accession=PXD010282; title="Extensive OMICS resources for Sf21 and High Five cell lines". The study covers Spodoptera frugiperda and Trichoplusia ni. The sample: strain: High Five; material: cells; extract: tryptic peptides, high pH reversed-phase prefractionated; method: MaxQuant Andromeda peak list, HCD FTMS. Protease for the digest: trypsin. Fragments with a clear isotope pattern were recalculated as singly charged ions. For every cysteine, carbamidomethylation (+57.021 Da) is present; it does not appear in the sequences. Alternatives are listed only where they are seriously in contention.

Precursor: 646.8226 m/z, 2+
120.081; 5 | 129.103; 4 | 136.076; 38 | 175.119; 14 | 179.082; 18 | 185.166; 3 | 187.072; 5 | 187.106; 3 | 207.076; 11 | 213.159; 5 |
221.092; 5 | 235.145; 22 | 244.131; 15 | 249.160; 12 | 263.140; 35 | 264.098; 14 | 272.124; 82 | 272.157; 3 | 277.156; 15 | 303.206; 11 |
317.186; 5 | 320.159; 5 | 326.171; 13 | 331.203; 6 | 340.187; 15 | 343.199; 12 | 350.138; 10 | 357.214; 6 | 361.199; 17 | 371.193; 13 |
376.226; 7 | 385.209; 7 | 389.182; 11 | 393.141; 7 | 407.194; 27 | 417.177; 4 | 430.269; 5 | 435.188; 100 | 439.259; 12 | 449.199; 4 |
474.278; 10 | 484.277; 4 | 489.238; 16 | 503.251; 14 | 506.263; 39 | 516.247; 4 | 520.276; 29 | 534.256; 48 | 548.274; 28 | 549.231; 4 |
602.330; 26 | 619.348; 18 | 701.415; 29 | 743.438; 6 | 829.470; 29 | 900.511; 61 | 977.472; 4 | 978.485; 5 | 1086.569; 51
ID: (+43.01)-YGEAQVQIWR
Estimated confidence: fairly high, 85%
Close rivals: none of these - very low, 15%
PTMs: carbamylation on the N-terminus
Share of listed intensity explained: 29%
Cleavages seen: 8 of 9
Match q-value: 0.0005
Order not fixed by the main ion series: V6-Q7
Fragment matches: 175.12 [y1 +R], 361.20 [y2 +W], 474.28 [y3 +I], 701.42 [y5 +VQ], 829.47 [y6 +Q], 900.51 [y7 +A], 1086.57 [y9 +GE], 207.08 [b1 +(+43.01)-Y], 264.10 [b2 +G], 393.14 [b3 +E], 179.08 [a1], 136.08 [imm. Y]